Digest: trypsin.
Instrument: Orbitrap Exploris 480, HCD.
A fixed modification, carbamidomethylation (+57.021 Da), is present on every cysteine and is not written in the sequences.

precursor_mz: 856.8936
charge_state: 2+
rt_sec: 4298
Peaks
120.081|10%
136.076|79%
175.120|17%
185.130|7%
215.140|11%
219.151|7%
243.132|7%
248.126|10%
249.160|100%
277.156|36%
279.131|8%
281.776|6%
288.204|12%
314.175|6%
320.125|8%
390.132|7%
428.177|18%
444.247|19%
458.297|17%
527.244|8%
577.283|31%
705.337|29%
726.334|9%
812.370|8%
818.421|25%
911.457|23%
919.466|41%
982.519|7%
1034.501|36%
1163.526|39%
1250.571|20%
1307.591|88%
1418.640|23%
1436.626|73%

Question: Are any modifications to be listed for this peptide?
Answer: None to report.

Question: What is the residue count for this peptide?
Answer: The peptide is 14 residues long.

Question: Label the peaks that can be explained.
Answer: y1 +R at 175.120 | y2 +I at 288.204 | y4 +CE at 577.283 | y5 +Q at 705.337 | y6 +L at 818.421 | y7 +T at 919.466 | y8 +D at 1034.501 | y9 +E at 1163.526 | y10 +S at 1250.571 | y11 +G at 1307.591 | y12 +E at 1436.626 | b2 +YL at 277.156 | y12-H2O at 1418.640 | a2 at 249.160 | internal-TL at 215.140 | imm. Y at 136.076

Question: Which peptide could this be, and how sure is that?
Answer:
1) YLEGSEDTLQCEIR - 99%

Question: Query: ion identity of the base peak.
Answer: The peak at m/z 249.160 is assigned to a2, which represents the first 2 residues (YL), charge 1+, minus CO.

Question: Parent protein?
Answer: Uncharacterized protein LOC559844 (dhrs13b.2, A4JYP0), residues 95 to 108.